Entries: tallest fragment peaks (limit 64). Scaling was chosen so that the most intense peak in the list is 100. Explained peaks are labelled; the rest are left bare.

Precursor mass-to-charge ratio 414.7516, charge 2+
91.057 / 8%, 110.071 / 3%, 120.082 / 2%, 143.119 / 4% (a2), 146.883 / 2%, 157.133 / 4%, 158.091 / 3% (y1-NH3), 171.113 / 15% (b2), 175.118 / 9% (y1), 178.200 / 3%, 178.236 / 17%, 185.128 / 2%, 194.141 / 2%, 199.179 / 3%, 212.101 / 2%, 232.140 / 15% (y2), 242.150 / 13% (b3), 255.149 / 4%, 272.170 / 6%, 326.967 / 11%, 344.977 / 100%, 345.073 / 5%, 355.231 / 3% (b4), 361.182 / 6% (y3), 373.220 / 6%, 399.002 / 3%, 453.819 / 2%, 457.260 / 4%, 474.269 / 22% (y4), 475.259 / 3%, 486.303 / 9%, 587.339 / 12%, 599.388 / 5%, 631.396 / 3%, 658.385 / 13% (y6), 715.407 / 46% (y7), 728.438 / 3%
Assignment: IGAIIEGR (prob. 99%)
Error: +2.6 ppm
Share of listed intensity explained: 40%
Backbone bonds with an ion: 7 of 7
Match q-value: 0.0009
From protein: Multifunctional fusion protein (tsf, M9PRZ8)
Precursor neutral mass: 827.489 Da

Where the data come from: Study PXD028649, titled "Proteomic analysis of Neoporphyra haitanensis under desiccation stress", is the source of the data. Sample organism: Pyropia haitanensis. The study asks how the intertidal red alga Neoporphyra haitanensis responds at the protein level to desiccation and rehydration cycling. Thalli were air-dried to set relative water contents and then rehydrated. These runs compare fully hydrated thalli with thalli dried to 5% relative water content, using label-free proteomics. Experimental condition: material: thalli; treatment: hydrated (control). Enzyme used for proteolysis: trypsin. Acquisition details: instrument Orbitrap Fusion Lumos, fragmentation HCD.